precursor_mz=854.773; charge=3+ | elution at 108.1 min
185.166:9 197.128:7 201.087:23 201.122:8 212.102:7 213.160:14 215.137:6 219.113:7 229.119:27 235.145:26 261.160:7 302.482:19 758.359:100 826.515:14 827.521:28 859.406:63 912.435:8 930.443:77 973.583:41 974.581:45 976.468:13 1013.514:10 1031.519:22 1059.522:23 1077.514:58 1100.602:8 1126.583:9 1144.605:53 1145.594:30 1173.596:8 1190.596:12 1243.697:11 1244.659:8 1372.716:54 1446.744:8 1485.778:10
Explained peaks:
mz,ion
758.359,y6
859.406,y7 +T
930.443,y8 +A
1077.514,y9 +F
1190.596,y10 +L
201.087,b2 +EA
1031.519,b9
1144.605,b10 +I
1372.716,b12 +VE
912.435,y8-H2O
1013.514,b9-H2O
1126.583,b10-H2O
185.166,internal IV-CO
197.128,internal LT-H2O
201.122,internal VE-CO
212.102,internal PN
213.160,internal IV
215.137,internal LT
219.113,internal FA
229.119,internal VE
261.160,internal LF
Best hit: EALTYRPEAIVELFATPNGWER, 0.90
Modifications: none
Theoretical neutral mass: 2561.2914 Da
Matched intensity: 67%
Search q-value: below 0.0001
Observed mass: 2561.297 Da
Order not fixed by the main ion series: E1-A2, L3-A9, V11-E12, P17-R22

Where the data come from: Organism of origin: Microbacterium sp. Proteins were digested with trypsin. Acquisition instrument: Q Exactive HF.